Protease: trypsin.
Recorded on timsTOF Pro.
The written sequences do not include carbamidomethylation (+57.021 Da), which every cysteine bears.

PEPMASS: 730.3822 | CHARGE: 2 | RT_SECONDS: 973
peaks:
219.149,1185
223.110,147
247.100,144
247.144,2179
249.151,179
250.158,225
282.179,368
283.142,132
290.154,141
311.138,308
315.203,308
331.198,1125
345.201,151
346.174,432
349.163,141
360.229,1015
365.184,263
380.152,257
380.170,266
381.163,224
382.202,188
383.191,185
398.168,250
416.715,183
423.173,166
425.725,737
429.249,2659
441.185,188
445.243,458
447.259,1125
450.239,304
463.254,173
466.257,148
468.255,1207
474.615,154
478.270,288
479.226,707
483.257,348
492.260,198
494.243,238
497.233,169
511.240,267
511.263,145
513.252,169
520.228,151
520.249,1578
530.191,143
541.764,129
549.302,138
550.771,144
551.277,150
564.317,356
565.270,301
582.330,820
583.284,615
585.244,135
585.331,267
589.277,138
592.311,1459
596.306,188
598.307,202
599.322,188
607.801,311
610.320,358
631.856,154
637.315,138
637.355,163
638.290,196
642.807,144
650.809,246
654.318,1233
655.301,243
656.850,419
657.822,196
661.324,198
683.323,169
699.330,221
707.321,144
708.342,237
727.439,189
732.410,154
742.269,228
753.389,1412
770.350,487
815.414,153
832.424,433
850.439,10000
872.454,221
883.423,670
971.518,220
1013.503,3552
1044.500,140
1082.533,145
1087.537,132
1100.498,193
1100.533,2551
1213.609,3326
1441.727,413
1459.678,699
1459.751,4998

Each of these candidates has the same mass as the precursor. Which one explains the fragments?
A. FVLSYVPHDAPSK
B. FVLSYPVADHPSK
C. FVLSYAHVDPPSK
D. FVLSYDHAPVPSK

Pick B, FVLSYPVADHPSK. Matched b and y ions stand at 13 for A, 16 for B, 12 for C and 12 for D.

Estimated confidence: high
Peak annotations:
y3	331.198
y4	468.255
y5	583.284
y6	654.318
y7	753.389
y8	850.439
y8^2	425.725
y9	1013.503
y10	1100.533
y10^2	550.771
y11	1213.609
y12^2	656.850
b2	247.144
b3	360.229
b4	447.259
b5	610.320
y4-H2O	450.239
y5-H2O	565.270
y8-H2O	832.424
y8-H2O^2	416.715
y10-H2O	1082.533
y10-H2O^2	541.764
y11-H2O^2	598.307
b4-H2O	429.249
b5-H2O	592.311
a2	219.149
a5	582.330
precursor	1459.751
internal-PVAD	383.191
internal-VLSY	463.254
internal-PVADH	520.249
y10^2 iso1	551.277